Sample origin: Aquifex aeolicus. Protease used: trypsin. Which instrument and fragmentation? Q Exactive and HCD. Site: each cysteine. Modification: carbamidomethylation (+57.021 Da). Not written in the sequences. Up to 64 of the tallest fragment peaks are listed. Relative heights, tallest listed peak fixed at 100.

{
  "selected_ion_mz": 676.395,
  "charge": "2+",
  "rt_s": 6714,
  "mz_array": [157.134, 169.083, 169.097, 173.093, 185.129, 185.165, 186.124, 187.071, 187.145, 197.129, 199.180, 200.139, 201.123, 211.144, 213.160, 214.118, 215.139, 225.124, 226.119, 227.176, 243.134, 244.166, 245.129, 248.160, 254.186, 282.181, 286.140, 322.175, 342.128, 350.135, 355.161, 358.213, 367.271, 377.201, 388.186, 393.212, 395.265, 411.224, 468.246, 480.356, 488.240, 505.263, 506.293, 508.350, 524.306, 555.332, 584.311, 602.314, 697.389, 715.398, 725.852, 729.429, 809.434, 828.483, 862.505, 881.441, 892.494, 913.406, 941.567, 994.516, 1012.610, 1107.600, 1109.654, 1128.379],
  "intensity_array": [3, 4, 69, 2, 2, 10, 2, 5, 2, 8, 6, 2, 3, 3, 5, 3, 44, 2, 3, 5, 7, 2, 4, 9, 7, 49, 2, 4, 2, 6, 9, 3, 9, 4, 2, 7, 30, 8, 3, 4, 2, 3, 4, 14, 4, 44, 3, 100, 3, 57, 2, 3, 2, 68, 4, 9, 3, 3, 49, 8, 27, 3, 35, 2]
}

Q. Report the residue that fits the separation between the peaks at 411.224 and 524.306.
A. The distance between the peaks is 113.082, which fits the residue mass of leucine or isoleucine (L/I), 113.084.

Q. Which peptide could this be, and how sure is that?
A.
- EIPAIILPQETK [99%]

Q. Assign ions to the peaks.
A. 157.134: internal-AI-CO | 169.097: internal-PA | 185.129: internal-AI | 199.180: internal-II-CO | 211.144: internal-IP | 215.139: a2 | 225.124: b2-H2O | 226.119: internal-PQ | 227.176: internal-II | 243.134: b2 | 248.160: y2 | 282.181: internal-IPA | 322.175: b3-H2O | 355.161: internal-PQE | 377.201: y3 | 393.212: b4-H2O | 395.265: internal-IPAI | 411.224: b4 | 468.246: internal-LPQE | 488.240: y4-NH3 | 505.263: y4 | 506.293: b5-H2O | 508.350: internal-PAIIL | 524.306: b5 | 555.332: y10^2 | 602.314: y5 | 697.389: y6-H2O | 715.398: y6 | 828.483: y7 | 941.567: y8 | 1012.610: y9 | 1109.654: y10

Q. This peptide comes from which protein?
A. sulfiredoxin (aq_324, O66661), residues 82 to 93.